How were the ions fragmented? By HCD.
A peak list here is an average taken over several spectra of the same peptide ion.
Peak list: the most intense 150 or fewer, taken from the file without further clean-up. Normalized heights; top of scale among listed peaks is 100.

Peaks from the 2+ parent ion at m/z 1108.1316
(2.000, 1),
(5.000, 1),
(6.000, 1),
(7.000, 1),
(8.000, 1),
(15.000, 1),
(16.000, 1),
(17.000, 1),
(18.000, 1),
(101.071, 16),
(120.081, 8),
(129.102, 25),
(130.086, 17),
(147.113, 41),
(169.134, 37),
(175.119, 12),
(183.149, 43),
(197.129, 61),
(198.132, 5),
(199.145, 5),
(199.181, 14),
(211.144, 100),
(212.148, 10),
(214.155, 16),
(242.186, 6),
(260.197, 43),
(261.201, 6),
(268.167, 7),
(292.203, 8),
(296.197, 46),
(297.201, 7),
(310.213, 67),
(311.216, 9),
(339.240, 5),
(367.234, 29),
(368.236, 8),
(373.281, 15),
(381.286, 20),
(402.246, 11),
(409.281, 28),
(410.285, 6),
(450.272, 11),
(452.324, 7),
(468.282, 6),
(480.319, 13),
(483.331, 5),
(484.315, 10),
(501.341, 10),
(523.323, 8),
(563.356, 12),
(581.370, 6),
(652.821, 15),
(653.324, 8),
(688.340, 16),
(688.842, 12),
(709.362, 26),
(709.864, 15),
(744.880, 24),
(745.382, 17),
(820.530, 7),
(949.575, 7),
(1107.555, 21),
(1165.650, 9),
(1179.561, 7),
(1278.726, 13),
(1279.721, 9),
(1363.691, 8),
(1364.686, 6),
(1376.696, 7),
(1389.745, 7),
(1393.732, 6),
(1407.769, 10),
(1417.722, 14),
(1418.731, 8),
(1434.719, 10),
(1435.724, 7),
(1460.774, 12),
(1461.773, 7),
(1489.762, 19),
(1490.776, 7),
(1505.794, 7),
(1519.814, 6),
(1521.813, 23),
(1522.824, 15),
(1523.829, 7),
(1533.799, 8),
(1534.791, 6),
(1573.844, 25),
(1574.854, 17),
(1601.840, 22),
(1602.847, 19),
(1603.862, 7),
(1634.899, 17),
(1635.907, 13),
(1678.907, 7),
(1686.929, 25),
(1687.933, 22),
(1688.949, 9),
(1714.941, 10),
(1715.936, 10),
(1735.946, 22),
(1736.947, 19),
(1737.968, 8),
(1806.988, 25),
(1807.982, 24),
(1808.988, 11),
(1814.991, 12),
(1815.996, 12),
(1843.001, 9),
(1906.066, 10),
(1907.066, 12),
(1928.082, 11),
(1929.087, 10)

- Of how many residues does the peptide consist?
  Number of residues: 20.

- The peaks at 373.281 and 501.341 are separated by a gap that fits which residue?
  For a gap of 128.060, the match is glutamine (Q), with residue mass 128.059.

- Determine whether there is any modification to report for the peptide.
  Yep: a sodium ion in place of a proton on E13.

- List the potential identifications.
  LPVVATLNELSEEALIQILK plus a sodium ion in place of a proton (+21.982 Da), site not determined
Certainty: 0.99
Alternative assignments: none

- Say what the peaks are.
  147.113 [y1], 260.197 [y2], 373.281 [y3], 501.341 [y4], 949.575 [y8], 1165.650 [y10], 1278.726 [y11], 1407.769 [y12], 1521.813 [y13], 1634.899 [y14], 1735.946 [y15], 1806.988 [y16], 1906.066 [y17], 211.144 [b2], 310.213 [b3], 409.281 [b4], 480.319 [b5], 581.370 [b6], 1417.722 [b13], 1601.840 [b15], 1714.941 [b16], 129.102 [y1-H2O], 130.086 [y1-NH3], 242.186 [y2-H2O], 483.331 [y4-H2O], 484.315 [y4-NH3], 292.203 [b3-H2O], 563.356 [b6-H2O], 183.149 [a2], 381.286 [a4], 452.324 [a5], 1573.844 [a15], 1686.929 [a16], 169.134 [internal-PV-CO], 197.129 [internal-PV], 199.145 [internal-VV], 296.197 [internal-PVV], 367.234 [internal-PVVA], 468.282 [internal-PVVAT], 101.071 [immonium Q], 198.132 [internal-PV 13C], 212.148 [b2 13C], 261.201 [y2 13C], 297.201 [internal-PVV 13C], 311.216 [b3 13C], 368.236 [internal-PVVA 13C], 410.285 [b4 13C], 1279.721 [y11 13C], 1418.731 [b13 13C], 1522.824 [y13 13C], 1523.829 [y13 13C2], 1574.854 [a15 13C], 1602.847 [b15 13C], 1603.862 [b15 13C2], 1635.907 [y14 13C], 1687.933 [a16 13C], 1688.949 [a16 13C2], 1715.936 [b16 13C], 1736.947 [y15 13C], 1737.968 [y15 13C2], 1807.982 [y16 13C], 1808.988 [y16 13C2], 1907.066 [y17 13C]

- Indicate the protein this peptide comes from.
  ATP-dependent Clp protease ATP-binding subunit ClpX (clpX, P0A6H1), residues 308 to 327.

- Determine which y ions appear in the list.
  y1, y2, y3, y4, y8, y10, y11, y12, y13, y14, y15, y16 and y17.